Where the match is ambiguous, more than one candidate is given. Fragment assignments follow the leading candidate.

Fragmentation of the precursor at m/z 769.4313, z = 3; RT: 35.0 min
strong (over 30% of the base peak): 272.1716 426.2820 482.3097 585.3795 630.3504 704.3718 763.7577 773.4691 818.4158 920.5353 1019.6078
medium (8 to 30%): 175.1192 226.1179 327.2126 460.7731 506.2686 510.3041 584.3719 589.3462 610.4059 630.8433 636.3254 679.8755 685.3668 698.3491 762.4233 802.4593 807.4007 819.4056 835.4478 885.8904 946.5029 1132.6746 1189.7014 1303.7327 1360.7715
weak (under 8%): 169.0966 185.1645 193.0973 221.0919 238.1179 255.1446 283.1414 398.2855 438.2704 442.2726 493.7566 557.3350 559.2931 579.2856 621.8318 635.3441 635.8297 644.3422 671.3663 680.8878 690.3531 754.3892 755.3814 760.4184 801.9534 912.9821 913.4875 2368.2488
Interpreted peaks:
  272.1716 y2
  920.5353 y7
  1019.6078 y8
  482.3097 y4
  704.3718 b6
  773.4691 y6
  763.7577 p-NH3^3+
  426.2820 b4
  818.4158 b7
  175.1192 y1
  610.4059 y5
  589.3462 b5
  1360.7715 y12
  1189.7014 y10
  946.5029 b8
  327.2126 b3
  510.3041 y8^2+
  1303.7327 y11
  1132.6746 y9
  685.3668 b13-NH3^2+
  460.7731 y7^2+
  913.4875 b16^2+ isotope
  644.3422 b12^2+
  559.2931 b10^2+
  255.1446 y2-NH3
  635.8297 b12-NH3^2+
  680.8878 y12^2+
  635.3441 b12-H2O^2+
  579.2856 b11-NH3^2+
  493.7566 b9-NH3^2+
  801.9534 y14^2+
  912.9821 b16^2+
  398.2855 a4
Peptide candidates:
- RAVVYDNKGNGLVFYKPLPR | high
PTMs: none | Monoisotopic mass: 2305.2695 Da | Mass error: +1.1 ppm | Matched intensity: 68% | Bonds covered: 16 of 19 | Source protein: VOC domain-containing protein (FRAAL4180, Q0RI50) | Precursor neutral mass: 2305.272 Da | Order not fixed by the main ion series: R1-V3, P17-L18

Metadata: The sample originates from Frankia alni ACN14a. Sample conditions: strain: ACN14a. Protease used: trypsin. The instrument was Q Exactive.